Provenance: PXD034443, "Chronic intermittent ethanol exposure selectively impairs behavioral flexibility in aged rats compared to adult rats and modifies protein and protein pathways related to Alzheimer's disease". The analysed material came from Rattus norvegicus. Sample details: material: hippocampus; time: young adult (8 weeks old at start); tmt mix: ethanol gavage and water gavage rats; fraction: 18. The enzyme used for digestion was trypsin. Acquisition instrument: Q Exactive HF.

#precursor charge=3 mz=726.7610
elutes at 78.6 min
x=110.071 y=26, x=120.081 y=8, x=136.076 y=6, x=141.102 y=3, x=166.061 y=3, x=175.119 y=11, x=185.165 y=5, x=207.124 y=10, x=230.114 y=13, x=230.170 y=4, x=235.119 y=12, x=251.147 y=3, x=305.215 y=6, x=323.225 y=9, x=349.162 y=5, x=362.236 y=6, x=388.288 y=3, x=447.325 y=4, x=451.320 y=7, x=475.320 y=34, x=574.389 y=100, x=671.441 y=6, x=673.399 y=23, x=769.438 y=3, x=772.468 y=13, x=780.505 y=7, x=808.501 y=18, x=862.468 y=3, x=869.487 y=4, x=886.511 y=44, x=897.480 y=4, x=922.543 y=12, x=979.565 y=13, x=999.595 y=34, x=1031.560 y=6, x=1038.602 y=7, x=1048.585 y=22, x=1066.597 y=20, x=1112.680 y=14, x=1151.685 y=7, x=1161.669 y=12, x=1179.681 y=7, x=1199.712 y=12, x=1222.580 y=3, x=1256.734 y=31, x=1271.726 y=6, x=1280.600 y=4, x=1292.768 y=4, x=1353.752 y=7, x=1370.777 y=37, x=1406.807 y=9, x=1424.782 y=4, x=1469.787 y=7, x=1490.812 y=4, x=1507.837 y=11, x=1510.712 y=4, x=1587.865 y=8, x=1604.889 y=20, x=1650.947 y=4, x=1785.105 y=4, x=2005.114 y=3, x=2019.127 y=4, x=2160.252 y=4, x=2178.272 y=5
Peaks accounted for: immonium H (110.071); y1 (175.119); int PH-CO (207.124); int PH (235.119); tag ion (305.215); int PHN (349.162); b1 (362.236); a2 (447.325); b2 (475.320); b3 (574.389); b4 (671.441); y6 (673.399); y7 (772.468); a5 (780.505); b5 (808.501); y8-NH3 (869.487); y8 (886.511); b6 (922.543); b7 (979.565); y9 (999.595); a8 (1038.602); b8-H2O (1048.585); b8 (1066.597); y10 (1112.680); a9 (1151.685); b9-H2O (1161.669); b9 (1179.681); y11 (1199.712); y12 (1256.734); b10 (1292.768); y13-NH3 (1353.752); y13 (1370.777); b11 (1406.807); y14-NH3 (1490.812); y14 (1507.837); y15-NH3 (1587.865); y15 (1604.889); precursor (2178.272)
Sequences that fit:
1. (tmtpro)-GLVPHNGSLINVGSLLQR	99%
Modifications: a TMTpro tag on the N-terminus
Calculated monoisotopic mass: 2177.2605 Da
Matched intensity: 83%
Backbone bonds with an ion: 13 of 17
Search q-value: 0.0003